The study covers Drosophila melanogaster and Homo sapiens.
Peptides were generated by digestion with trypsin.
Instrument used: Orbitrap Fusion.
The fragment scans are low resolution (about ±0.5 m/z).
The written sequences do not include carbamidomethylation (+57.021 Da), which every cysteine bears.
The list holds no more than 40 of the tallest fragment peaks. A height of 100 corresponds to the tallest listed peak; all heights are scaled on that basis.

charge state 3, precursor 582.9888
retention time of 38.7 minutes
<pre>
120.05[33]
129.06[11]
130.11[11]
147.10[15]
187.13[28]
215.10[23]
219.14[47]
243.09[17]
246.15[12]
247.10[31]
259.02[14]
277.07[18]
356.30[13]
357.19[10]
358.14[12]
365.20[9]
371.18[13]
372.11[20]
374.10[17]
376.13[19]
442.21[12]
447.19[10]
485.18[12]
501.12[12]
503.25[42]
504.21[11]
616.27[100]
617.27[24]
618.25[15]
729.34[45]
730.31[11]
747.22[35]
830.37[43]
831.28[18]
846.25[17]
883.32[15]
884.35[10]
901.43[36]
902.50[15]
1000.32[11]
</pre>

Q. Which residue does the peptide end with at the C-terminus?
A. K, that is, lysine.

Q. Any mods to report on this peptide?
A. No reportable modification.

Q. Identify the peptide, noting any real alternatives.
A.
#1 VFEIEEVATLLEQVK: 0.99

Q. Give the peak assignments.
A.
147.10  y1
246.15  y2
374.10  y3
503.25  y4
616.27  y5
729.34  y6
830.37  y7
901.43  y8
247.10  b2
376.13  b3
747.22  b6
846.25  b7
129.06  y1-H2O
485.18  y4-H2O
442.21  y8-H2O++
358.14  b3-H2O
219.14  a2
120.05  immonium F
504.21  y4 iso1
617.27  y5 iso1
730.31  y6 iso1
831.28  y7 iso1
902.50  y8 iso1

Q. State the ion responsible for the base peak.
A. m/z 616.27, ion y5, the last 5 residues (LEQVK), charge 1+.

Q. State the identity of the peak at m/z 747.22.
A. Ion: b6. m/z: 747.22. Corresponds to the first 6 residues (VFEIEE), charge 1+.

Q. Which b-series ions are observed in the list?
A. b2, b3, b6 and b7.

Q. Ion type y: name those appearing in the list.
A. y1, y2, y3, y4, y5, y6, y7 and y8.